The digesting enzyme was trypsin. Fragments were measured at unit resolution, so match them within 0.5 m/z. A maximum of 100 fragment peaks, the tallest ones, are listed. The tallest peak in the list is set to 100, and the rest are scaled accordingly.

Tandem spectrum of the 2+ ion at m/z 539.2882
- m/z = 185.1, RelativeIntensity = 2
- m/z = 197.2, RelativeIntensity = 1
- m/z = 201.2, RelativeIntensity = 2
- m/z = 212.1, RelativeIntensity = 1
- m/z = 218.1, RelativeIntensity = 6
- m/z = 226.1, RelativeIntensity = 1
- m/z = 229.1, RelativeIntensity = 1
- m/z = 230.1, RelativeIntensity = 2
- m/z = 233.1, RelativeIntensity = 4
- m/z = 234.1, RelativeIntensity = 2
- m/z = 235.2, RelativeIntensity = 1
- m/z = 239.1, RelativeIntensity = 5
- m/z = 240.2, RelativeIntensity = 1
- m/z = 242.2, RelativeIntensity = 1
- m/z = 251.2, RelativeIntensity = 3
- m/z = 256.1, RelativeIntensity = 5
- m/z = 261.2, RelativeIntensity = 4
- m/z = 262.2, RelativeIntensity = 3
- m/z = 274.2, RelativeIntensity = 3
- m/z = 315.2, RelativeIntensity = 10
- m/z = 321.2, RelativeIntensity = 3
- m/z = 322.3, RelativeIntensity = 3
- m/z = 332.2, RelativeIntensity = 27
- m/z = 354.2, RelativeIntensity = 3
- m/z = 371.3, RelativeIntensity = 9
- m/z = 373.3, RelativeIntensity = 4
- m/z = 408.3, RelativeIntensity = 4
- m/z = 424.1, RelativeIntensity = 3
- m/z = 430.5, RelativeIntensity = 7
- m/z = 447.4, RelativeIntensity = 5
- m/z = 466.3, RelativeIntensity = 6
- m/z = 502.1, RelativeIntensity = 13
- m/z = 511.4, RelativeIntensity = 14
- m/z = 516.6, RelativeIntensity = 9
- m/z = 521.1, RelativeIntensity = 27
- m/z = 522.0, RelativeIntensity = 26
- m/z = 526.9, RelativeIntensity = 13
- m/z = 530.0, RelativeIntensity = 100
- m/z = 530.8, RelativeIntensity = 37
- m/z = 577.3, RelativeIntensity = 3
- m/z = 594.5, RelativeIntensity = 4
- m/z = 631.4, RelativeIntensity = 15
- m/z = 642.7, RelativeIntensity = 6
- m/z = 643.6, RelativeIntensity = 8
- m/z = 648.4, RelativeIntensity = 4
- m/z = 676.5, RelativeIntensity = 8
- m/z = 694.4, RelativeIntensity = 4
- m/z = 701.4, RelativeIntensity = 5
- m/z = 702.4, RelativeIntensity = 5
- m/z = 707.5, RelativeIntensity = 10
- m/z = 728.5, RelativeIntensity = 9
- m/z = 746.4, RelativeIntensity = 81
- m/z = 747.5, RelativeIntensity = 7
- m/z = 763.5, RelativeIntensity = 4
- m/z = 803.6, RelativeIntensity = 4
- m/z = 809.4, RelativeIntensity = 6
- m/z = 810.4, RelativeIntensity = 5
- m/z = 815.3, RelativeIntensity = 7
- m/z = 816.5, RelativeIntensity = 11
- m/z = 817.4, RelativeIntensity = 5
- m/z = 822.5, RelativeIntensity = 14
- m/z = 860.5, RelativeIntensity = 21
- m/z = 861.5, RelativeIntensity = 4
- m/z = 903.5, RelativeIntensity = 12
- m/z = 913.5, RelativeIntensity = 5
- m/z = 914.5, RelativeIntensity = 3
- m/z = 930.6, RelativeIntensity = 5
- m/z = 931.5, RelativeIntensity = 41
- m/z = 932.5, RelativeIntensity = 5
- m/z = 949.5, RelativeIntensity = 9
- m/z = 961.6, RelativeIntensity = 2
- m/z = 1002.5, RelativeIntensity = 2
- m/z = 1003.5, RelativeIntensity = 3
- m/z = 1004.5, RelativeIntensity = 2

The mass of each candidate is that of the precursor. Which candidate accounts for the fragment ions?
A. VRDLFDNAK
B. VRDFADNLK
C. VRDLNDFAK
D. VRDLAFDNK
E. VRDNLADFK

Select A (VRDLFDNAK). Count of matched b and y ions: 17 for A, 7 for B, 13 for C, 13 for D and 8 for E.

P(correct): 99%
Peaks accounted for:
218.1 → y2
239.1 → b2-NH3
256.1 → b2
315.2 → y3-NH3
332.2 → y3
371.3 → b3
447.4 → y4
466.3 → b4-H2O
530.0 → p-H2O++
577.3 → y5-NH3
594.5 → y5
631.4 → b5
707.5 → y6
728.5 → b6-H2O
746.4 → b6
747.5 → b6 M+1
822.5 → y7
860.5 → b7
861.5 → b7 M+1
903.5 → a8
913.5 → b8-H2O
931.5 → b8
932.5 → b8 M+1
961.6 → y8-NH3